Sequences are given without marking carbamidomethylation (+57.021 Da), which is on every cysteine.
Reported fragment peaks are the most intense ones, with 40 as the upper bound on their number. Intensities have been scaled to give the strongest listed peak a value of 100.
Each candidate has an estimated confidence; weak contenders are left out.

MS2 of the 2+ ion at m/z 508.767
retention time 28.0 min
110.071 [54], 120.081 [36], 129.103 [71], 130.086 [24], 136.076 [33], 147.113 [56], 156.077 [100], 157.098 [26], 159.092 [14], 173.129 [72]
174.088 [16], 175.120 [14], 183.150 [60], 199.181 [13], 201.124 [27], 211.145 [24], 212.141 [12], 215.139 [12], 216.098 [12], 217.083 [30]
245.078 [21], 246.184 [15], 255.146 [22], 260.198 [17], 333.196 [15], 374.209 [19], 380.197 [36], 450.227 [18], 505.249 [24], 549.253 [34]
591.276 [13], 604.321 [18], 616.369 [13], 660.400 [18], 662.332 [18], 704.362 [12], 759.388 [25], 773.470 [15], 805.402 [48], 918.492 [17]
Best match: VGTPLYMVH (almost certain)
Modifications: none
Intensity explained: 44%
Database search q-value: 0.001
Neutral mass: 1015.519 Da
Specificity: one end was not made by the enzyme
Residues the ladder does not order: V1-G2, Y6-M7
Peak labels: 156.077 = y(1), 129.103 = a(2), 110.071 = immonium H, 380.197 = y(6)++, 549.253 = y(4), 136.076 = immonium Y, 157.098 = b(2), 759.388 = y(6), 505.249 = internal PLYM, 255.146 = y(2), 374.209 = internal PLY, 662.332 = y(5), 604.321 = internal PLYMV, 450.227 = y(8)-H2O++

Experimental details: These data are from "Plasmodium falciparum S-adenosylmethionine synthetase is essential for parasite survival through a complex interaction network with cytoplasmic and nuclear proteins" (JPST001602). Sample conditions: organism: Plasmodium falciparum; strain: NF54; extract: streptavidin pull-down of biotinylated proteins; method: nanoLC-MS/MS Orbitrap Exploris 480 DDA positive mode. Protein digestion was performed with trypsin. Fragmentation technique: HCD.